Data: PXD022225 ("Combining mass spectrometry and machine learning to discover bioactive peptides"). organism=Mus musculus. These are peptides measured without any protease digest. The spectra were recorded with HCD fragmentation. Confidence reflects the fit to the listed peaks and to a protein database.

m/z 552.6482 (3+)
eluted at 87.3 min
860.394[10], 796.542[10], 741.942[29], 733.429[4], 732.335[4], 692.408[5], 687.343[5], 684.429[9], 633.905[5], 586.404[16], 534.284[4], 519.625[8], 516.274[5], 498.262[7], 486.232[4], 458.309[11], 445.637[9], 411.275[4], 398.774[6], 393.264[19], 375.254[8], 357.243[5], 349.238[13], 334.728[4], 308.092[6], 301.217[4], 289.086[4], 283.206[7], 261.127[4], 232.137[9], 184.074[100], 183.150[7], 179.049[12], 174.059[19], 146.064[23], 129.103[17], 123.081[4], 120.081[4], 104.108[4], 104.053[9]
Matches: {"(ac)-MDTSRVQPIKLARV": "99%"}
Mods: acetylation on the N-terminus | Elemental formula: C71H126N22O21S | Theoretical neutral mass: 1654.9189 Da | Precursor mass error: +2.4 ppm | Share of listed intensity explained: 36% | Cleavages seen: 7 of 13 | Neutral mass: 1654.923 Da
Peak assignments:
* 458.309 = y4
* 586.404 = y5
* 796.542 = y7
* 398.774 = y7++
* 633.905 = y11++
* 684.429 = y12++
* 741.942 = y13++
* 174.059 = b1
* 289.086 = b2
* 732.335 = b6
* 860.394 = b7
* 733.429 = y13-NH3++
* 146.064 = a1
* 104.053 = imm(M)